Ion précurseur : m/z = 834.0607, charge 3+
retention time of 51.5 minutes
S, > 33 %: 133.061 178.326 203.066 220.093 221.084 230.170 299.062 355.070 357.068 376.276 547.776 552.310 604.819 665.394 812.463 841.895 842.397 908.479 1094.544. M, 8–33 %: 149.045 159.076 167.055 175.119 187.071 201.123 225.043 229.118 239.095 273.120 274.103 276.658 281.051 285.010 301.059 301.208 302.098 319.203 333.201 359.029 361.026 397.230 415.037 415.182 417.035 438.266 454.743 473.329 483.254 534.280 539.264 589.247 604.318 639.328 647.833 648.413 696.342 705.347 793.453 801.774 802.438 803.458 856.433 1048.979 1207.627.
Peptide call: [+229.1629]-AHNLQDGQ[+0.9840]LSDTGDLGEDIASN, almost certain, 99%
Elemental formula: C99[13C]4H163N28[15N]O43
Calculated mass: 2499.1564 Da
Error: +1.5 ppm
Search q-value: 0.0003
Source protein: Kinesin-like protein KIF21A (Kif21a, Q9QXL2)
Residues: 1651-1672
Precursor neutral mass: 2499.160 Da
Fragment ions: {"y1": 133.061, "int. TG": 159.076, "int. GQ[+0.9840]": 187.071, "int. LS": 201.123, "y2-NH3": 203.066, "y2": 220.093, "int. DL": 229.118, "intact tag": 230.170, "y3-H2O": 273.120, "y3-NH3": 274.103, "b3^2+": 276.658, "b1": 301.208, "int. DGQ[+0.9840]": 302.098, "b4^2+": 333.201, "b5^2+": 397.230, "int. DGQ[+0.9840]L": 415.182, "b2": 438.266, "b6^2+": 454.743, "b7^2+": 483.254, "b8-NH3^2+": 539.264, "b8^2+": 547.776, "b3": 552.310, "b9^2+": 604.318, "b9^2+ isotope": 604.819, "b10^2+": 647.833, "b4": 665.394, "b11-H2O^2+": 696.342, "b11^2+": 705.347, "b5": 793.453, "b14^2+": 841.895, "b14^2+ isotope": 842.397, "b6": 908.479, "b18^2+": 1048.979, "b8": 1094.544, "b9": 1207.627}

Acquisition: The sample was prepared from Mus musculus. The protease used was trypsin. Measurements were performed with Orbitrap Fusion Lumos as the instrument.